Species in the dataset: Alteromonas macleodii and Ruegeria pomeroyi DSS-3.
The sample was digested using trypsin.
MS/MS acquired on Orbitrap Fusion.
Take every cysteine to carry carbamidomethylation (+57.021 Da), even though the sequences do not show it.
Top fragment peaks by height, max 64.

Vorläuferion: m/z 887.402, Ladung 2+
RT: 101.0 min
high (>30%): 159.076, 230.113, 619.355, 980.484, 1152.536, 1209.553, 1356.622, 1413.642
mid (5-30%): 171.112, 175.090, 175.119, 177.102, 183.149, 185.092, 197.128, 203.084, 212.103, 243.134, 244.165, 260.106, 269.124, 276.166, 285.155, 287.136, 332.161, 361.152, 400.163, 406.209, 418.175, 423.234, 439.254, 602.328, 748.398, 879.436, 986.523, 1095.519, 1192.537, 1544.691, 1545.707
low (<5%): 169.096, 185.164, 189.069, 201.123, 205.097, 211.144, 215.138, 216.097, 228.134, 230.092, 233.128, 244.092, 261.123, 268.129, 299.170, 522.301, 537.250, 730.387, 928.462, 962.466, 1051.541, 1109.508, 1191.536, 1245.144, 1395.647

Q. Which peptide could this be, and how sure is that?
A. SAAMGFGGDTMEPVFTR
Confidence in the match: 99%

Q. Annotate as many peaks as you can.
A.
| m/z | ion |
|---|---|
| 159.076 | b2 |
| 175.090 | internal-AM-CO |
| 175.119 | y1 |
| 177.102 | internal-GF-CO |
| 189.069 | internal-MG |
| 197.128 | internal-PV |
| 203.084 | internal-AM |
| 205.097 | internal-GF |
| 212.103 | b3-H2O |
| 230.113 | b3 |
| 260.106 | internal-AMG |
| 276.166 | y2 |
| 361.152 | b4 |
| 400.163 | b5-H2O |
| 406.209 | y3-NH3 |
| 418.175 | b5 |
| 423.234 | y3 |
| 522.301 | y4 |
| 602.328 | y5-NH3 |
| 619.355 | y5 |
| 730.387 | y6-H2O |
| 748.398 | y6 |
| 879.436 | y7 |
| 962.466 | y8-H2O |
| 980.484 | y8 |
| 1095.519 | y9 |
| 1152.536 | y10 |
| 1191.536 | y11-H2O |
| 1192.537 | y11-NH3 |
| 1209.553 | y11 |
| 1356.622 | y12 |
| 1413.642 | y13 |
| 1544.691 | y14 |
| 1545.707 | y14 13C |